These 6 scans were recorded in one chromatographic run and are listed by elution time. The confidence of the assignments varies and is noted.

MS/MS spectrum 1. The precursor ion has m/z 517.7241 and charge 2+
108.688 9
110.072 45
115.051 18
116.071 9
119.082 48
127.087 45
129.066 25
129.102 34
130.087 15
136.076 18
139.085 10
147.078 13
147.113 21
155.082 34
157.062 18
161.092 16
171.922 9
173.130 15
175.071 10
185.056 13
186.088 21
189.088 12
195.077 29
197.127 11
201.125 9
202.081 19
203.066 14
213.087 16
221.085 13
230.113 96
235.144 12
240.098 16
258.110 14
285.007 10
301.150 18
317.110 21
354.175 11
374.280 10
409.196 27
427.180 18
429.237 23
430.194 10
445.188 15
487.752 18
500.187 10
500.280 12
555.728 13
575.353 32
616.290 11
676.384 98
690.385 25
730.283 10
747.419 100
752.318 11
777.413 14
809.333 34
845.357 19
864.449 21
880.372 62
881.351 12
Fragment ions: 127.087: a2, 155.082: b2, 409.196: y2, 752.318: y5, 809.333: y6, 880.372: y7
Best candidate: GPAGNNDC[+125.0477]R[+6.0201]
Estimated probability: 55%
Other candidates: n/a

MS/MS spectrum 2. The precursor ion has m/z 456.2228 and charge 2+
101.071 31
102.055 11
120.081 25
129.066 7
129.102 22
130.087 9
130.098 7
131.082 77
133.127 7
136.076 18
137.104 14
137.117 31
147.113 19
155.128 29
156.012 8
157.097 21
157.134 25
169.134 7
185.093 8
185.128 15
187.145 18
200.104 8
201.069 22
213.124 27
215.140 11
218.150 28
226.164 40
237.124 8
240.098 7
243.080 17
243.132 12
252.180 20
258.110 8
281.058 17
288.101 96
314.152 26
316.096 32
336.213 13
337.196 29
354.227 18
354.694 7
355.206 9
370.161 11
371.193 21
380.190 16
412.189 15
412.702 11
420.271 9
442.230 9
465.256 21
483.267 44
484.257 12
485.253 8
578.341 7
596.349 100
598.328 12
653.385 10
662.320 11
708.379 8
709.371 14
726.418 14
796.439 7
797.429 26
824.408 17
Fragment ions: 101.071: immonium Q, 102.055: immonium E, 137.117: y1-H2O, 155.128: y1, 226.164: y2, 288.101: a2, 316.096: b2, 336.213: y3-H2O, 337.196: y3-NH3, 354.227: y3, 371.193: int. LEQ, 412.702: y6++, 442.230: int. LEQA, 465.256: y4-H2O, 483.267: y4, 578.341: y5-H2O, 596.349: y5, 824.408: y6
Best candidate: SC[+125.0477]LEQAK[+8.0142]
Estimated probability: 90%
Other candidates: n/a

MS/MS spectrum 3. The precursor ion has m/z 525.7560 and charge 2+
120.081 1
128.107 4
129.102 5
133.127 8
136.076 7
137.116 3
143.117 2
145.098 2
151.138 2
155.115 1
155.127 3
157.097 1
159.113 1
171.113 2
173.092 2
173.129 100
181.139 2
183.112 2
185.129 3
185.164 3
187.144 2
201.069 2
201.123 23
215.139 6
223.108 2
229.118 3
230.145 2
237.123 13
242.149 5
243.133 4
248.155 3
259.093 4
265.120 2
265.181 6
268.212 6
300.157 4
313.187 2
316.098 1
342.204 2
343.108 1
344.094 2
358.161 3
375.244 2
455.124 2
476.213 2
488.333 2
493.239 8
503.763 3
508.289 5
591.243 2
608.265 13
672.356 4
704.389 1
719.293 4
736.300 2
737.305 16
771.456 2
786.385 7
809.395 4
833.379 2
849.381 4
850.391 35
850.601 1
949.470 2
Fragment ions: 133.127: y1-H2O, 151.138: y1, 173.129: a2, 183.112: b2-H2O, 201.123: b2, 215.139: int. IE-CO, 243.133: int. IE, 248.155: y2-NH3, 265.181: y2, 316.098: int. DC[+125.0477]-CO, 342.204: int. VIE, 343.108: int. C[+125.0477]N, 344.094: int. DC[+125.0477], 358.161: int. IED, 476.213: y3-NH3, 493.239: y3, 591.243: y4-NH3, 608.265: y4, 719.293: y5-H2O, 737.305: y5, 850.391: y6
Best candidate: TVIEDC[+125.0477]NK[+4.0251]
Estimated probability: 90%
Other candidates: n/a

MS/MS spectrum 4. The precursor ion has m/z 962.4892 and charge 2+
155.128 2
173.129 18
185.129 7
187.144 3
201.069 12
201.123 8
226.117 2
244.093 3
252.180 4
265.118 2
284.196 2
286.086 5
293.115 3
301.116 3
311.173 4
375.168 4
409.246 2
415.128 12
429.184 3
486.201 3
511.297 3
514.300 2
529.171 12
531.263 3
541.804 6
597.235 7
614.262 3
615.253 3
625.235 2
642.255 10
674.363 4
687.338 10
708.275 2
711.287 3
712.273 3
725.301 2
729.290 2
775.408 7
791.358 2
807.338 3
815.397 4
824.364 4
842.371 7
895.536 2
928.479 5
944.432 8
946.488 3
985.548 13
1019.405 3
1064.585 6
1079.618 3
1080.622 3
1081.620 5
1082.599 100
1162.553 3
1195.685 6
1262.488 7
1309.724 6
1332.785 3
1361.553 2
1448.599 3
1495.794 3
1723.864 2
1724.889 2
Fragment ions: 155.128: y1, 173.129: a2, 201.123: b2, 244.093: int. EN, 265.118: int. TY, 286.086: int. C[+125.0477]G, 301.116: int. GEN, 409.246: int. PPLT, 415.128: int. C[+125.0477]GE, 429.184: b3, 486.201: b4, 511.297: y4, 529.171: int. C[+125.0477]GEN, 541.804: y9++, 597.235: b5-H2O, 615.253: b5, 674.363: y5, 687.338: int. PPLTYD, 711.287: b6-H2O, 712.273: b6-NH3, 729.290: b6, 775.408: y6, 824.364: b7-H2O, 842.371: b7, 985.548: y8, 1064.585: y9-H2O, 1082.599: y9, 1195.685: y10, 1309.724: y11, 1495.794: y13, 1723.864: y14
Best candidate: TVC[+125.0477]GENLPPLTYDQLK[+8.0142]
Estimated probability: 90%
Other candidates: n/a

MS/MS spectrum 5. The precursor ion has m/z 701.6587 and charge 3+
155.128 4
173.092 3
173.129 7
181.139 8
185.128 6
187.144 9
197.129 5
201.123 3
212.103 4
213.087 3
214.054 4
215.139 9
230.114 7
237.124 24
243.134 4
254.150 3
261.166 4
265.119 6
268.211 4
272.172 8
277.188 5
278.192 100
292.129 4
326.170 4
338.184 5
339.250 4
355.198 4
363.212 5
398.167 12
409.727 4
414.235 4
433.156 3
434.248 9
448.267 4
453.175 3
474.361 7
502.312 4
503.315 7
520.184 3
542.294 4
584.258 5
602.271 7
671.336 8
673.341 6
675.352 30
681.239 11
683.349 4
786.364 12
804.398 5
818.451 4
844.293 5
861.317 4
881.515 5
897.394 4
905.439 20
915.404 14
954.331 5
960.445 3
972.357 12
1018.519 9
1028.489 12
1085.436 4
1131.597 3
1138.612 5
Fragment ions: 181.139: y1, 187.144: int. LT-CO, 197.129: int. LT-H2O, 212.103: int. PN, 213.087: int. DP, 215.139: int. LT, 261.166: y2-NH3, 278.192: y2, 292.129: int. YQ, 338.184: y6++, 398.167: int. PNAD, 433.156: int. GFC[+125.0477], 453.175: b4, 520.184: int. C[+125.0477]YQ, 675.352: y6, 681.239: b5, 804.398: y7, 844.293: b6, 905.439: y8, 954.331: b7-H2O, 972.357: b7, 1018.519: y9, 1085.436: b8, 1131.597: y10
Best candidate: TM[+15.9949]GFC[+125.0477]YQILTEPNADPR[+6.0201]
Estimated probability: 90%
Other candidates: n/a

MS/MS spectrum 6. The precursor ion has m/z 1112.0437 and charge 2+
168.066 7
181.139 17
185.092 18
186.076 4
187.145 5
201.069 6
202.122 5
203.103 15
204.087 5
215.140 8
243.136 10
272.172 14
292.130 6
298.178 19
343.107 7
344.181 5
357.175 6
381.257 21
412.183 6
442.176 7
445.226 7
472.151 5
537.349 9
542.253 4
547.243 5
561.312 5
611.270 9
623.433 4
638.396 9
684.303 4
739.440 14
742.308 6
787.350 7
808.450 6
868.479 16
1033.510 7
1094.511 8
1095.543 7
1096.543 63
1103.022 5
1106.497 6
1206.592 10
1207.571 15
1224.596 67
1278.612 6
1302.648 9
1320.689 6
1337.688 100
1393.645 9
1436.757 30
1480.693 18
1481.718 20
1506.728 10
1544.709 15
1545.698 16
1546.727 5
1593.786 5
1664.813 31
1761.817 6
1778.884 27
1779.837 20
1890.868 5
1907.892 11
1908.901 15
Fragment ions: 181.139: y1, 185.092: b2-H2O, 187.145: int. TL-CO, 203.103: b2, 215.140: int. TL, 243.136: int. LE, 298.178: b3-H2O, 343.107: int. NC[+125.0477], 344.181: int. TLE, 357.175: int. LEN, 381.257: y3, 442.176: int. NC[+125.0477]V, 445.226: b4, 472.151: int. ENC[+125.0477], 537.349: y5, 542.253: b5-NH3, 638.396: y6, 739.440: y7, 868.479: y8, 1096.543: y9, 1206.592: y10-H2O, 1207.571: y10-NH3, 1224.596: y10, 1337.688: y11, 1436.757: y12, 1664.813: y13, 1761.817: y14-NH3, 1890.868: y15-NH3, 1907.892: y15, 1908.901: y15 13C
Best candidate: TTLENC[+125.0477]VLQC[+125.0477]ETTGVTVR[+6.0201]
Estimated probability: 90%
Other candidates: n/a

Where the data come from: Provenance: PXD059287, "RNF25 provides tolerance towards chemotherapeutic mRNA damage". The sample comes from Homo sapiens. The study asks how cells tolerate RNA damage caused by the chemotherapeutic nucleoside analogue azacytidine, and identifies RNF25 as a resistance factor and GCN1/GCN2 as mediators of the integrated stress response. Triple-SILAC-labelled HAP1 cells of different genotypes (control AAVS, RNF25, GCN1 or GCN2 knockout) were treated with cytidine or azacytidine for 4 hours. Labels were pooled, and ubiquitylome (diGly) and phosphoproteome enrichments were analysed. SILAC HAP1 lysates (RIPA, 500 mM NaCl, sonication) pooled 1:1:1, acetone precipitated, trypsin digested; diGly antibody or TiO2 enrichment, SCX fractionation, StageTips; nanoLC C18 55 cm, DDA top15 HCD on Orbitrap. The sample: strain: HAP1; material: cells; dose: 5 µM; time: 4 hours; extract: diGly (ubiquitin remnant) peptide enrichment. Digestion was done with trypsin. For these measurements the instrument was Q Exactive Plus and fragmentation was done by HCD.